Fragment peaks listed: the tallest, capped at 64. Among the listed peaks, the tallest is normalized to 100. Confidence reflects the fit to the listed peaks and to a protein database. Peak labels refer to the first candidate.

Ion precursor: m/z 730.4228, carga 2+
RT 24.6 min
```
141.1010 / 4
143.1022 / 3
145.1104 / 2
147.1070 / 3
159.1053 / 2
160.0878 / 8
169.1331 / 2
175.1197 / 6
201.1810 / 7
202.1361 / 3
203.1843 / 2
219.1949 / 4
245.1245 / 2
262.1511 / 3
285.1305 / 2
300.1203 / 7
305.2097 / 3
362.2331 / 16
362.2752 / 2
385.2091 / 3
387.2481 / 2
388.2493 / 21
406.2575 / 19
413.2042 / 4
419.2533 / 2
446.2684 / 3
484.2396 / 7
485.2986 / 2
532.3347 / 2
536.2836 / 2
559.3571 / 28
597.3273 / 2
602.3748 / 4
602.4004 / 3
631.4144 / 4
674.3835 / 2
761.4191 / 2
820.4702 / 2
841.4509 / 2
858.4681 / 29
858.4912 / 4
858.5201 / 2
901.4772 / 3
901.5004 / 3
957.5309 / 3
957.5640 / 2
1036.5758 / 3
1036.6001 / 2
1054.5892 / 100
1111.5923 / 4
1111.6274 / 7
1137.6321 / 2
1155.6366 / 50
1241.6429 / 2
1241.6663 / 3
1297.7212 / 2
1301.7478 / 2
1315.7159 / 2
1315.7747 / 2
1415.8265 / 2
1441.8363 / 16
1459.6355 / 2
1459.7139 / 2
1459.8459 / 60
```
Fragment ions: 1054.5892: y10; 1459.8459: p; 858.4681: y8; 559.3571: y5; 406.2575: b1; 300.1203: internal PSD; 484.2396: internal PSDIA; 175.1197: y1; 602.3748: b3; 413.2042: internal PSDI; 1036.5758: y10-H2O; 262.1511: y2; 957.5309: y9; 446.2684: y4; 901.5004: b6; 761.4191: y7; 245.1245: y2-NH3; 485.2986: b2-H2O; 841.4509: y8-NH3; 597.3273: internal PSDIAI; 674.3835: y6
Peptide: [iTRAQ8plex]-TPVPSDIAISR [high, 99%]
Mods: an iTRAQ 8-plex tag on the N-terminus | Error: -2.6 ppm | Matched intensity: 58% | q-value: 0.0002 | From protein: C-1-tetrahydrofolate synthase, cytoplasmic (Mthfd1, Q922D8) | Position in protein: 314-324 | Residues whose order the peaks leave open: A8-I9

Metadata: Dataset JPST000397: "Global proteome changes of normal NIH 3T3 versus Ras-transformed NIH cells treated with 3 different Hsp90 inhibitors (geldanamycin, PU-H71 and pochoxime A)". Taxonomy: Mus musculus. Recorded for this sample: material: cultured fibroblast cells; time: 24 h treatment; medium: DMEM with 10% fetal bovine serum; mixed in run: normal NIH-3T3 and Ras-transformed NIH-3T3 cells treated with vehicle (DMSO), geldanamycin, PU-H71 or pochoxime A. Proteins were proteolysed with trypsin. Instrument for these spectra: TripleTOF 5600.